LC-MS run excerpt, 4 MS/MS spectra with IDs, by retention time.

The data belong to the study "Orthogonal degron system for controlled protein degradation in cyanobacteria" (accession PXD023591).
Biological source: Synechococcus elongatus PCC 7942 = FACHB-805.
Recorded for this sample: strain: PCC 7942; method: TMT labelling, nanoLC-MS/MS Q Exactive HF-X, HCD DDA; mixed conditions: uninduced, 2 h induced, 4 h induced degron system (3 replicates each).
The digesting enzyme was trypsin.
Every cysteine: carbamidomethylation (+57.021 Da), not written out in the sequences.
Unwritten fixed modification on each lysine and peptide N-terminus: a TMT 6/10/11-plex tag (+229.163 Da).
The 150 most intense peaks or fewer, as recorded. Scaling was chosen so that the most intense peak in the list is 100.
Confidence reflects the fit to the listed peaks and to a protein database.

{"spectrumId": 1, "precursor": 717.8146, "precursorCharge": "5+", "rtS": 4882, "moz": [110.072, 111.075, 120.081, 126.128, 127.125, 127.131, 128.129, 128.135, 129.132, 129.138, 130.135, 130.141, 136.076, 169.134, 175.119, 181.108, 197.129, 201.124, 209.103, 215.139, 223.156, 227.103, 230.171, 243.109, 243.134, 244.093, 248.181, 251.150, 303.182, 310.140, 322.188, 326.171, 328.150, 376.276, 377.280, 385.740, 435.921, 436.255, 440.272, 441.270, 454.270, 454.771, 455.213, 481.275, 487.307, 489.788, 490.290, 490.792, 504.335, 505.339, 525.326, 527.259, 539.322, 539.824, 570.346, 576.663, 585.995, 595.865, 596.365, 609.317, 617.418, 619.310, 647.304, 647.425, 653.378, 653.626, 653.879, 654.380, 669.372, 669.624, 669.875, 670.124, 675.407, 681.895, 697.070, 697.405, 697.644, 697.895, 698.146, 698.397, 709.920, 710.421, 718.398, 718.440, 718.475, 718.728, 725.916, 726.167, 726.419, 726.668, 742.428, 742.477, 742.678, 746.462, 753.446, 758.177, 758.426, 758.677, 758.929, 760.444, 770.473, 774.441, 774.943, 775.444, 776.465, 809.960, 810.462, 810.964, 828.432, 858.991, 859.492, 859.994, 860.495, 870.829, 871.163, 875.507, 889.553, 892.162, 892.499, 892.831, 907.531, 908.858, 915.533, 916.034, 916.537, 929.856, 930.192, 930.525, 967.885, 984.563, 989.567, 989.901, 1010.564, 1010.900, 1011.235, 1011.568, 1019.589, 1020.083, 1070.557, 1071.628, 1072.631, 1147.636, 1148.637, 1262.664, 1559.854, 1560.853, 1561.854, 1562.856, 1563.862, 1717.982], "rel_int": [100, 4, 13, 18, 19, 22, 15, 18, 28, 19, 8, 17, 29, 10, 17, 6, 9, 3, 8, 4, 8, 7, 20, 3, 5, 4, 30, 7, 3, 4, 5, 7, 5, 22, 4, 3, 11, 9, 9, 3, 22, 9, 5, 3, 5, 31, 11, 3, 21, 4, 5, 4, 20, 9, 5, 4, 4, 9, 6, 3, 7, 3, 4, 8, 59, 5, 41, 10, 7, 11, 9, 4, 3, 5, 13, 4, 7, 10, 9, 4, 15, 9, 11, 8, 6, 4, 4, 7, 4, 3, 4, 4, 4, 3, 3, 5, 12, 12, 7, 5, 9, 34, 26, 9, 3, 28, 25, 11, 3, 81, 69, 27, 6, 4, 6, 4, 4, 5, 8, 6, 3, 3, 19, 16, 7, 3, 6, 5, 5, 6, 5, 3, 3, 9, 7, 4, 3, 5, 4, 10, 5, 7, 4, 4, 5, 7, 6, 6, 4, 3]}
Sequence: REAALHAVLDLEAHLPKDEELEFLVIR
Estimated confidence: firm, 99%
Runners-up: n/a
Molecular formula: C157[13C]8H268N40[15N]2O46 | Calculated monoisotopic mass: 3584.0132 Da | Precursor error: +6.5 ppm | Matched intensity: 67% | Bonds covered: 17 of 26 | Protein match: Small ribosomal subunit protein bS1 (rpsA, O33698)
What each peak is: 175.12 [y1 +R] | 647.43 [y5] | 776.47 [y6 +E] | 889.55 [y7 +L] | 1147.64 [y9 +EE] | 1262.66 [y10 +D] | 858.99 [y12^2+ +PK] | 915.53 [y13^2+ +L] | 1019.59 [y15^2+ +AH] | 770.47 [b5] | 385.74 [b5^2+] | 907.53 [b6 +H] | 454.27 [b6^2+] | 303.18 [b6^3+] | 489.79 [b7^2+ +A] | 539.32 [b8^2+ +V] | 595.87 [b9^2+ +L] | 653.38 [b10^2+ +D] | 435.92 [b10^3+] | 709.92 [b11^2+ +L] | 774.44 [b12^2+ +E] | 809.96 [b13^2+ +A] | 586.00 [b14^3+ +H] | 753.45 [b5-17] | 481.28 [b7-17^2+] | 742.48 [a5] | 181.11 [int(HA-28)] | 209.10 [int(HA)] | 215.14 [int(LE-28)] | 223.16 [int(LH-28)] | 243.13 [int(LE)] | 251.15 [int(LH)] | 322.19 [int(ALH)] | 441.27 [int(VLDL)] | 570.35 [int(PKD)] | 828.43 [int(PKDEE)] | 110.07 [Imm-H] | 120.08 [Imm-F] | 230.17 [intact tag] | 126.13 [tag reporter] | 127.13 [tag reporter] | 127.13 [tag reporter] | 128.13 [tag reporter] | 128.14 [tag reporter] | 129.13 [tag reporter] | 129.14 [tag reporter] | 130.14 [tag reporter] | 130.14 [tag reporter] | 111.08 [Imm-H 13C] | 436.26 [b10^3+ 13C] | 454.77 [b6^2+ 13C] | 490.29 [b7^2+ 13C] | 490.79 [b7^2+ 13C2] | 539.82 [b8^2+ 13C] | 596.37 [b9^2+ 13C] | 653.88 [b10^2+ 13C] | 654.38 [b10^2+ 13C2] | 710.42 [b11^2+ 13C] | 774.94 [b12^2+ 13C] | 775.44 [b12^2+ 13C2] | 810.46 [b13^2+ 13C] | 810.96 [b13^2+ 13C2] | 859.49 [y12^2+ 13C] | 859.99 [y12^2+ 13C2] | 860.50 [y12^2+ 13C3] | 916.03 [y13^2+ 13C] | 916.54 [y13^2+ 13C2] | 1020.08 [y15^2+ 13C] | 1148.64 [y9 13C]

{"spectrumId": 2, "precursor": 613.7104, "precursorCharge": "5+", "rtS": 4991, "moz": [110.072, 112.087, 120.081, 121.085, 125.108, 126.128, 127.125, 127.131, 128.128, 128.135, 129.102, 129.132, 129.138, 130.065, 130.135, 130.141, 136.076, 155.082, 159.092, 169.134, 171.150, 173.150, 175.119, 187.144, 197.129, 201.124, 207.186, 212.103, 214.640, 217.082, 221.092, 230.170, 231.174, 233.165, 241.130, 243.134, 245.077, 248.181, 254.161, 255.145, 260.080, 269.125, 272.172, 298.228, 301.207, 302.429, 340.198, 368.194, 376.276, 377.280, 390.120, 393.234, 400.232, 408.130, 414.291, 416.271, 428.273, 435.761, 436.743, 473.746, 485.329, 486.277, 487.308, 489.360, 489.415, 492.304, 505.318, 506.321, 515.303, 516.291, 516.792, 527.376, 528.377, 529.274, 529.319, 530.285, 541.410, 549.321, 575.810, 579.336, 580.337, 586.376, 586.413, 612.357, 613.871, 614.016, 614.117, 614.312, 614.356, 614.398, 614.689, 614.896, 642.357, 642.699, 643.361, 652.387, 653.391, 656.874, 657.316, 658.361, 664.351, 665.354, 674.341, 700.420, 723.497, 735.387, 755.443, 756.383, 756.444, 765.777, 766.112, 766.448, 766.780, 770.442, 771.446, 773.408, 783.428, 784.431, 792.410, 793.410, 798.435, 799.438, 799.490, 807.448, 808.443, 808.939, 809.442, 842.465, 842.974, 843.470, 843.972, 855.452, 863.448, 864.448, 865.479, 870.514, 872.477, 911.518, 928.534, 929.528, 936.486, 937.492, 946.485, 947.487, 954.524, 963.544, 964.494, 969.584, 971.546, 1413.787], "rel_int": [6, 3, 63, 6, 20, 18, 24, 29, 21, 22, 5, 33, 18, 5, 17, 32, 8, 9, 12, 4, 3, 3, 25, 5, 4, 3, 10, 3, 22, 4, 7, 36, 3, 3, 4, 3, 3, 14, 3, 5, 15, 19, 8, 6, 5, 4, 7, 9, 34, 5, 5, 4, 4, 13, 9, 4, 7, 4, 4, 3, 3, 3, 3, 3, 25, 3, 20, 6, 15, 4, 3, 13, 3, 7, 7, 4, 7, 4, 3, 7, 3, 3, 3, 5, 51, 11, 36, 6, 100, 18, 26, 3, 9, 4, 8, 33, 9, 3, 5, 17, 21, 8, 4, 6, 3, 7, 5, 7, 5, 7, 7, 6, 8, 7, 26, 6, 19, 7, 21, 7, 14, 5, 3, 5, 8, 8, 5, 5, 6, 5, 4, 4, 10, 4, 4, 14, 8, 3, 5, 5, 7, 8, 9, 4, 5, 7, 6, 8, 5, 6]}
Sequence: YVGDAGATISTDTFGASAPGNVMFEK
Estimated confidence: good, 90%
Runners-up: n/a
Molecular formula: C130[13C]8H212N30[15N]2O44S | Calculated monoisotopic mass: 3063.5265 Da | Precursor error: -3.5 ppm | Matched intensity: 39% | Bonds covered: 13 of 25 | Protein match: Transketolase (Synpcc7942_0538, Q31QU9)
What each peak is: 376.28 [y1 +K] | 505.32 [y2 +E] | 652.39 [y3 +F] | 783.43 [y4 +M] | 575.81 [y8^2+] | 393.23 [b1 +Y] | 492.30 [b2 +V] | 549.32 [b3 +G] | 664.35 [b4 +D] | 735.39 [b5 +A] | 792.41 [b6 +G] | 863.45 [b7 +A] | 964.49 [b8 +T] | 487.31 [y2-18] | 946.49 [b8-18] | 269.13 [int(PGN)] | 368.19 [int(PGNV)] | 120.08 [Imm-F] | 136.08 [Imm-Y] | 230.17 [intact tag] | 126.13 [tag reporter] | 127.13 [tag reporter] | 127.13 [tag reporter] | 128.13 [tag reporter] | 128.14 [tag reporter] | 129.13 [tag reporter] | 129.14 [tag reporter] | 130.14 [tag reporter] | 130.14 [tag reporter] | 121.09 [Imm-F 13C] | 231.17 [intact tag 13C] | 377.28 [y1 13C] | 506.32 [y2 13C] | 653.39 [y3 13C] | 665.35 [b4 13C] | 784.43 [y4 13C] | 793.41 [b6 13C] | 864.45 [b7 13C] | 947.49 [b8-18 13C]

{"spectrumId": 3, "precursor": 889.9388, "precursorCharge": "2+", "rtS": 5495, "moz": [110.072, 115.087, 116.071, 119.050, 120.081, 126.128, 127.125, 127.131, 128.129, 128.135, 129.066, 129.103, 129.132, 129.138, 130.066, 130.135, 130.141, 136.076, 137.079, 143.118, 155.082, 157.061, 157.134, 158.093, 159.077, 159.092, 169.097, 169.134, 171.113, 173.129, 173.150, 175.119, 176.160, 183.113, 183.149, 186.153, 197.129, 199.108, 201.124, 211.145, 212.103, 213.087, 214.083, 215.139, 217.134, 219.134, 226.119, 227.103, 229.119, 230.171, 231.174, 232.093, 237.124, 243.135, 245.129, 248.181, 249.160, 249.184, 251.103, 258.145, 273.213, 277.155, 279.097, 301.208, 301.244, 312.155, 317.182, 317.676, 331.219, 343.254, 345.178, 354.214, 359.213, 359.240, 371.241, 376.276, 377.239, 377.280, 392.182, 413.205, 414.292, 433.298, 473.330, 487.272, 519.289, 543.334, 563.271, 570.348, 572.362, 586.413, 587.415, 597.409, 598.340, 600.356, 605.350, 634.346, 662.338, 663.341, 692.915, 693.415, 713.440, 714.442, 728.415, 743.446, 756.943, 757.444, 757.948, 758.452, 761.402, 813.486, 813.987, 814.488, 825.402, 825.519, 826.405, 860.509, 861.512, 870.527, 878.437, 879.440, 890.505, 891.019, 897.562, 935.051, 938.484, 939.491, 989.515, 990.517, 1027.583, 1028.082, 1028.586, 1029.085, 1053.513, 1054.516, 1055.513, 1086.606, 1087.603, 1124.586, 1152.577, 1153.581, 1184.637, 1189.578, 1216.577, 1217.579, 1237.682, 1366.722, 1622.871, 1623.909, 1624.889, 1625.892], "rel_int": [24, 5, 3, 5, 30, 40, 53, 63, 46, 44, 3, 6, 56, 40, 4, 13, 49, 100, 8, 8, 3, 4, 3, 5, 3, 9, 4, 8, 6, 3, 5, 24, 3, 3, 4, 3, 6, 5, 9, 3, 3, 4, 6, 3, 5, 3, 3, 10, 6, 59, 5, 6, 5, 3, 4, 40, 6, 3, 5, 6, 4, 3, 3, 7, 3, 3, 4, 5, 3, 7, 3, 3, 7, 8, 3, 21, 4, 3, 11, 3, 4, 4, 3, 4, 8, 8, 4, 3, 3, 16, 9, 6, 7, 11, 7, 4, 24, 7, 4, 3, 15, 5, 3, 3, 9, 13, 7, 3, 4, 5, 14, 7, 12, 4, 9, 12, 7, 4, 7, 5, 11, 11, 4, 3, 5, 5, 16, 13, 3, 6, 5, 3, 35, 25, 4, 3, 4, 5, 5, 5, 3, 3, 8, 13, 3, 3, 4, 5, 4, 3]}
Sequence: EM[Oxidation]GVYLDYISSGLS
Estimated confidence: firm, 99%
Runners-up: n/a
Molecular formula: C76[13C]4H124N15[15N]O27S | Calculated monoisotopic mass: 1777.8647 Da | Precursor error: -0.9 ppm | Matched intensity: 54% | Bonds covered: 8 of 13 | Protein match: Allophycocyanin beta chain (apcB, P06113)
What each peak is: 219.13 [y2 +LS] | 359.21 [b1 +E] | 563.27 [b3 +M[Oxidation]G] | 662.34 [b4 +V] | 825.40 [b5 +Y] | 938.48 [b6 +L] | 1053.51 [b7 +D] | 1216.58 [b8 +Y] | 201.12 [y2-18] | 258.15 [y3-18] | 345.18 [y4-18] | 598.34 [b4-64] | 761.40 [b5-64] | 989.52 [b7-64] | 1152.58 [b8-64] | 331.22 [a1] | 634.35 [a4] | 214.08 [int(SSG-18)] | 232.09 [int(SSG)] | 392.18 [int(YLD)] | 136.08 [Imm-Y] | 230.17 [intact tag] | 126.13 [tag reporter] | 127.13 [tag reporter] | 127.13 [tag reporter] | 128.13 [tag reporter] | 128.14 [tag reporter] | 129.13 [tag reporter] | 129.14 [tag reporter] | 130.14 [tag reporter] | 130.14 [tag reporter] | 137.08 [Imm-Y 13C] | 231.17 [intact tag 13C] | 663.34 [b4 13C] | 826.41 [b5 13C] | 939.49 [b6 13C] | 990.52 [b7-64 13C] | 1054.52 [b7 13C] | 1055.51 [b7 13C2] | 1153.58 [b8-64 13C]

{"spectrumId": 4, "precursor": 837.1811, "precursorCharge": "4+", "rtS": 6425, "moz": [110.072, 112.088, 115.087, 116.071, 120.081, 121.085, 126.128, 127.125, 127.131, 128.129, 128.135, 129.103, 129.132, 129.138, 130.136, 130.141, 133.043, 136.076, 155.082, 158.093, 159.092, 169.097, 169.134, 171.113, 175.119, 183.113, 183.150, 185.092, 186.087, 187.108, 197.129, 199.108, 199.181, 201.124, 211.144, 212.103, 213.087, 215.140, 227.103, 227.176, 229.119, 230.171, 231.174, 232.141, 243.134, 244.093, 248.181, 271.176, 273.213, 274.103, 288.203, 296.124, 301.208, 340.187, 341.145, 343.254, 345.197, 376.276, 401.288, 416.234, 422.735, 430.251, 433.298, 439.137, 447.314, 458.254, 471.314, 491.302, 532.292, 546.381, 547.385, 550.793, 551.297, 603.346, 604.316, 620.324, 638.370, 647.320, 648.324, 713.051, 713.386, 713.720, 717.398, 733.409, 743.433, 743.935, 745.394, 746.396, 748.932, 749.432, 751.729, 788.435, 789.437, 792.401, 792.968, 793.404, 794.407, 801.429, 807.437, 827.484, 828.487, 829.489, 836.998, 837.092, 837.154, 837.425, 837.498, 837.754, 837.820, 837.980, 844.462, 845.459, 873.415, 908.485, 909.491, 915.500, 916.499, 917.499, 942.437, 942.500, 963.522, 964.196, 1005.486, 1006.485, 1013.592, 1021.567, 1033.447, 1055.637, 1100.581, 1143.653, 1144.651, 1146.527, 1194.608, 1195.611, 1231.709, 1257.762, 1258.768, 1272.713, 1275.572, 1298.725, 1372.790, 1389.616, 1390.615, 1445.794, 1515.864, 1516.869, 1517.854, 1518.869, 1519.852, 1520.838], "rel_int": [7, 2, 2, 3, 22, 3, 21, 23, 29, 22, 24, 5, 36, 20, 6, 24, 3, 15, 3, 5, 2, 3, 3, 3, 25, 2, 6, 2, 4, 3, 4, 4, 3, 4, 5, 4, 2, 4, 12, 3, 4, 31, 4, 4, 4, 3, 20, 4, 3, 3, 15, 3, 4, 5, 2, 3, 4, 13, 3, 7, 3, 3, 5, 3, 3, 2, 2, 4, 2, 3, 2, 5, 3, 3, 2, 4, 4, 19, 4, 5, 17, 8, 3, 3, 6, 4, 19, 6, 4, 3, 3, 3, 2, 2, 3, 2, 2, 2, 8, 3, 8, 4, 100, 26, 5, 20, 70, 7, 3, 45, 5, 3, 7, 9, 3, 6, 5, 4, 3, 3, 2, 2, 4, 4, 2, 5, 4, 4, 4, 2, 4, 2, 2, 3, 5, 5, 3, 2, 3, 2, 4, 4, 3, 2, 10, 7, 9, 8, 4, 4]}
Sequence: SSQDPECLENPEIISADPLLTGFSLDLR
Estimated confidence: good, 90%
Runners-up: n/a
Molecular formula: C142[13C]4H234N35[15N]O51S | Calculated monoisotopic mass: 3344.6649 Da | Precursor error: +9.1 ppm | Matched intensity: 36% | Bonds covered: 14 of 27
What each peak is: 175.12 [y1 +R] | 288.20 [y2 +L] | 603.35 [y5 +SLD] | 807.44 [y7 +GF] | 908.49 [y8 +T] | 1021.57 [y9 +L] | 1231.71 [y11 +PL] | 1100.58 [y20^2+] | 532.29 [b3 +SSQ] | 647.32 [b4 +D] | 873.42 [b6 +PE] | 1033.45 [b7 +C] | 1146.53 [b8 +L] | 1275.57 [b9 +E] | 1389.62 [b10 +N] | 158.09 [y1-17] | 271.18 [y2-17] | 274.10 [int(SAD)] | 340.19 [int(PEI)] | 341.15 [int(QDP)] | 112.09 [Imm-R-17] | 120.08 [Imm-F] | 133.04 [Imm-C(cam)] | 230.17 [intact tag] | 126.13 [tag reporter] | 127.13 [tag reporter] | 127.13 [tag reporter] | 128.13 [tag reporter] | 128.14 [tag reporter] | 129.13 [tag reporter] | 129.14 [tag reporter] | 130.14 [tag reporter] | 130.14 [tag reporter] | 121.09 [Imm-F 13C] | 231.17 [intact tag 13C] | 648.32 [b4 13C] | 909.49 [y8 13C] | 1390.62 [b10 13C]
Apparently also in the isolation window: ADSTLAQLLEILR, 2+, precursor 836.50. Ions: 401.29 [y3] | 416.23 [b2] | 604.32 [b4] | 717.40 [b5] | 788.44 [b6] | 916.50 [b7]